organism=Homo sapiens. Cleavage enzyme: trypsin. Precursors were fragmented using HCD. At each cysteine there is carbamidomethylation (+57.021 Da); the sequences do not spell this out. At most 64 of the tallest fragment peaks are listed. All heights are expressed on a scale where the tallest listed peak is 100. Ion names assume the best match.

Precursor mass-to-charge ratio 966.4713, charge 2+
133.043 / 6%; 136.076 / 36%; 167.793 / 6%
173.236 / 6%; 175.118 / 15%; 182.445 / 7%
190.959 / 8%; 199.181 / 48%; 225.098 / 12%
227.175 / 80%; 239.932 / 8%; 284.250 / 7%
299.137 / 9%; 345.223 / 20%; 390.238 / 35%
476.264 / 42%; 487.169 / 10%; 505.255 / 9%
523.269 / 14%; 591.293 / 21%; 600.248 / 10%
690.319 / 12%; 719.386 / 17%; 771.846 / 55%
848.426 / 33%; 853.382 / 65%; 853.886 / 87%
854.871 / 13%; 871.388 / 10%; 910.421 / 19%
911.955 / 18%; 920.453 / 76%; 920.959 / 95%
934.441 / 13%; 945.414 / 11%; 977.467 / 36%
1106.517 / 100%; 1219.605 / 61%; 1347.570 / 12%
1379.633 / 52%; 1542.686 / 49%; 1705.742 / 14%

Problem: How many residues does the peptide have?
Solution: 15 residues long.

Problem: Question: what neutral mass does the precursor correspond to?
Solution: From (m/z − 1.00728) × 2 we get 1930.928 Da.

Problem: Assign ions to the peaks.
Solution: 175.118: y1 | 345.223: y3 | 476.264: y4 | 591.293: y5 | 719.386: y6 | 848.426: y7 | 977.467: y8 | 1106.517: y9 | 1219.605: y10 | 1379.633: y11 | 690.319: y11^2 | 1542.686: y12 | 771.846: y12^2 | 1705.742: y13 | 853.382: y13^2 | 227.175: b2 | 390.238: b3 | 199.181: a2 | 600.248: internal LYYC | 133.043: C(cam) immonium | 136.076: Y immonium | 853.886: y13^2 iso1

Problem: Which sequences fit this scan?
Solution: LLYYCIEEEKDMAVR (0.99)

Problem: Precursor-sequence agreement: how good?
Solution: +5.8 ppm, based on a calculated m/z of 966.4657.

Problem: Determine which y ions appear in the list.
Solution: y1, y3, y4, y5, y6, y7, y8, y9, y10, y11, y12 and y13.

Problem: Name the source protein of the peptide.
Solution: AP-4 complex subunit beta-1 (AP4B1, Q9Y6B7), residues 498 to 512.

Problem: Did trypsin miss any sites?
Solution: Yes: after K10 (1 in all).